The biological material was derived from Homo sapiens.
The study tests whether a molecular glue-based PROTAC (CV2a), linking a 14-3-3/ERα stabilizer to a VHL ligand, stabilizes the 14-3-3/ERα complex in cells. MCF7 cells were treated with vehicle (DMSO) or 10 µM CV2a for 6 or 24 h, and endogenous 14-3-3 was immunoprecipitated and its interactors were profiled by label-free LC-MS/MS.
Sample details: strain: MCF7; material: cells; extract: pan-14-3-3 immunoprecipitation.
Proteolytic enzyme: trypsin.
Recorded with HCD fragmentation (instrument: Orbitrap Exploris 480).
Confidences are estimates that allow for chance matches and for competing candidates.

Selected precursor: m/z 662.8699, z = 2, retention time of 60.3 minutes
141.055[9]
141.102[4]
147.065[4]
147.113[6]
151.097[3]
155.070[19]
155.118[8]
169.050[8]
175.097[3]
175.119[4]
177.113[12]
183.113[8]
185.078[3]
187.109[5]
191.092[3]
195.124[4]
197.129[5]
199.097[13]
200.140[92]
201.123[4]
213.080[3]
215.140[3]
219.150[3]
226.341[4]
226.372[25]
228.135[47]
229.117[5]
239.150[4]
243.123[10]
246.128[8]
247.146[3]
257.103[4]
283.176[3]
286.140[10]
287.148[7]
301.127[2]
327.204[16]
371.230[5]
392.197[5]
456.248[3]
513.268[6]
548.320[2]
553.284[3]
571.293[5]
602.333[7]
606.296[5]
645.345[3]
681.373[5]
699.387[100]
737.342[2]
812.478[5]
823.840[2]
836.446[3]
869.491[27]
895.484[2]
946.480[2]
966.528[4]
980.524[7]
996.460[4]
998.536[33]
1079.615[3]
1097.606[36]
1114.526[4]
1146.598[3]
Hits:
1. NIVEGLPPLGGMK - 99%
Theoretical neutral mass: 1323.7221 Da; Error: +2.4 ppm; Explained intensity: 63%; Bonds covered: 8 of 12; Precursor neutral mass: 1323.725 Da; Residues whose order the peaks leave open: N1-I2, P8-L9, G10-M12
Peak identities: y1 147.113, a2 200.140, internal VE-CO 201.123, b2 228.135, internal VE 229.117, internal VEG 286.140, b3 327.204, y4 392.197, b4 456.248, b5 513.268, internal PPLGGM 553.284, y6 602.333, y7 699.387, y8 812.478, y9 869.491, y10-H2O 980.524, y10 998.536, y11 1097.606